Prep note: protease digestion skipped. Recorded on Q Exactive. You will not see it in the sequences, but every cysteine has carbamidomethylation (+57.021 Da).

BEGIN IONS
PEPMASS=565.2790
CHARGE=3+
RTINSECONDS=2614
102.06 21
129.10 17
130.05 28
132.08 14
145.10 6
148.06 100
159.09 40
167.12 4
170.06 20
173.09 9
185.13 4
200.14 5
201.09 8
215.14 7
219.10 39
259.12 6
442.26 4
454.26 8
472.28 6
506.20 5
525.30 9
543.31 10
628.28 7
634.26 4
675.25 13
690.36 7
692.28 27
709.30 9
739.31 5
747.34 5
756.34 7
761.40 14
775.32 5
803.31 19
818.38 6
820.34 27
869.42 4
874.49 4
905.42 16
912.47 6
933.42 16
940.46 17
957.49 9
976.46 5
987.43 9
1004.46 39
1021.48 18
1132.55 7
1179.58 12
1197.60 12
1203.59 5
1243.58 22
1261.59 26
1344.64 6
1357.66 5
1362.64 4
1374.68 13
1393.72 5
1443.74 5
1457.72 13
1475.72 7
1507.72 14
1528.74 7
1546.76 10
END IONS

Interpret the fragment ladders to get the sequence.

The 3+ precursor at m/z 565.2790 corresponds to a neutral mass of 1692.815 Da.

y ions, from the C-terminus, starting at water plus a proton (19.018):
y1 148.06: +129.04 = E
y2 219.10: +71.04 = A
y ion 690.36: +471.26 = a gap, not read here
y ion 761.40: +71.04 = A
y ion 874.49: +113.09 = L/I
y ion 1507.72: +633.23 = a gap, not read here
From the final y ion to the full peptide (MH+): 186.10 = W

b ladder, starting at 1.007 for a proton, read from the N-terminus:
b ion 692.28: +691.27 = a gap, not read here
b ion 820.34: +128.06 = Q
b ion 933.42: +113.08 = L/I
b ion 1004.46: +71.04 = A
b ion 1132.55: +128.09 = K
b ion 1261.59: +129.04 = E
b ion 1374.68: +113.09 = L/I
b ion 1475.72: +101.04 = T
b ion 1546.76: +71.04 = A
From the final b ion to the whole peptide (MH+ minus water): 129.05 = E

Between the cleavages of b 692.28 and y 1507.72, by the precursor mass: 505.17 = a gap, not read here

These singly charged ions give only part of the sequence: W[gap 505.17]QLAKELTAE. I and L are not distinguished.

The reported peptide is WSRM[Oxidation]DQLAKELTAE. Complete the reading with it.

- SRM[Oxidation]D: calculated 505.195, observed 505.17
Whole peptide: calculated 1692.814 Da, measured 1692.815.

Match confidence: 98%
Peaks accounted for:
- 102.06: imm E
- 130.05: y1-H2O
- 145.10: int. TA-CO
- 148.06: y1
- 159.09: imm W
- 173.09: int. TA
- 185.13: int. LA
- 200.14: int. AK
- 201.09: y2-H2O
- 215.14: int. LT
- 219.10: y2
- 442.26: int. LAKE
- 472.28: int. KELT
- 506.20: int. SRM[Oxidation]D
- 628.28: b5-CH4SO
- 675.25: b5-NH3
- 690.36: y6
- 692.28: b5
- 756.34: b6-CH4SO
- 761.40: y7
- 803.31: b6-NH3
- 820.34: b6
- 869.42: b7-CH4SO
- 874.49: y8
- 905.42: a7
- 933.42: b7
- 940.46: b8-CH4SO
- 976.46: a8
- 987.43: b8-NH3
- 1004.46: b8
- 1132.55: b9
- 1197.60: b10-CH4SO
- 1243.58: b10-H2O
- 1261.59: b10
- 1357.66: b11-NH3
- 1374.68: b11
- 1443.74: y13-CH4SO
- 1457.72: b12-H2O
- 1475.72: b12
- 1507.72: y13
- 1528.74: b13-H2O
- 1546.76: b13